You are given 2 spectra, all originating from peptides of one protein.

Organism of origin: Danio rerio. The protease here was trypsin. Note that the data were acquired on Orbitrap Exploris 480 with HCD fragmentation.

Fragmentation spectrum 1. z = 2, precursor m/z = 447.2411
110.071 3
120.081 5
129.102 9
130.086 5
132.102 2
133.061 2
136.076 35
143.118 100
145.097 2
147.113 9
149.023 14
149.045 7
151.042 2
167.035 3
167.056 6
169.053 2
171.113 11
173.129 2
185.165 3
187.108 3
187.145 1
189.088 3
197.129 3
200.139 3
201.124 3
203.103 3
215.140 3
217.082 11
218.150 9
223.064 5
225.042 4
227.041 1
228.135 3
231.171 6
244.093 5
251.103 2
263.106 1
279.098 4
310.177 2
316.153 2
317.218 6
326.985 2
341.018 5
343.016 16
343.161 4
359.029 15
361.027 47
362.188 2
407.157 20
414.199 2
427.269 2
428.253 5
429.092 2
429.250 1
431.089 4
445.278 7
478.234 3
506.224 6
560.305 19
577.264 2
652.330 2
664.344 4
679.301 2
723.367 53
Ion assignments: a2 at 143.118, y6 at 723.367, immonium Y at 136.076, internal-YDQ at 407.157, y5 at 560.305, b2 at 171.113, y1 at 147.113, y2 at 218.150, y1-H2O at 129.102, y4 at 445.278, y3 at 317.218, internal-YDQV at 506.224, y1-NH3 at 130.086, internal-DQ at 244.093, y4-NH3 at 428.253, internal-DQV at 343.161, internal-YD at 279.098, y2-H2O at 200.139, internal-QV at 228.135, y2-NH3 at 201.124, y4-H2O at 427.269, internal-DQVA at 414.199, internal-YD-CO at 251.103, b5 at 577.264, y6 2+ at 362.188
Candidate: GIYDQVAK (99%)

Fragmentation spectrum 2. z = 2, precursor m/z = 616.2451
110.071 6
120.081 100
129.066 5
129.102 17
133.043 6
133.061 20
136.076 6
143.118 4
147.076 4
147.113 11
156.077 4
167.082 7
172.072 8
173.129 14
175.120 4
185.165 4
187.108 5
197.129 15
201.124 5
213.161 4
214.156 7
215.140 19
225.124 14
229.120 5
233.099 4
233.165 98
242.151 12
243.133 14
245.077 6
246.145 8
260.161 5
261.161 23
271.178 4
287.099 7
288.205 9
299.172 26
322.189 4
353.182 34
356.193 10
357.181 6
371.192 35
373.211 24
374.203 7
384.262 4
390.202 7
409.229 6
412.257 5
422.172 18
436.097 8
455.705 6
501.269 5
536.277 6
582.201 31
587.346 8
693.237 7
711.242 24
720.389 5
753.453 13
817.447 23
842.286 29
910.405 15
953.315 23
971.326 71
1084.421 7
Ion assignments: immonium F at 120.081, a2 at 233.165, y7 at 971.326, y4 at 582.201, y6 at 842.286, y5 at 711.242, y7-H2O at 953.315, b2 at 261.161, internal-IE-CO at 215.140, y3 at 422.172, y1-H2O at 129.102, internal-IE-H2O at 225.124, internal-IE at 243.133, y1 at 147.113, internal-C[Carbamidomethyl]C[Carbamidomethyl]D at 436.097, y8 at 1084.421, b3 at 390.202, y5-H2O at 693.237, immonium C(cam) at 133.043
Candidate: FIEMEC[Carbamidomethyl]C[Carbamidomethyl]DK (99%)

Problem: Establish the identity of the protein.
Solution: Cytosolic non-specific dipeptidase isoform X1 (cndp2, A0AC58HXJ6).

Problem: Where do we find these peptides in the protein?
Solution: FIEMECCDK (217-225), GIYDQVAK (261-268).

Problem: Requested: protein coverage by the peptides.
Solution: Coverage = 17/474 residues = 4%.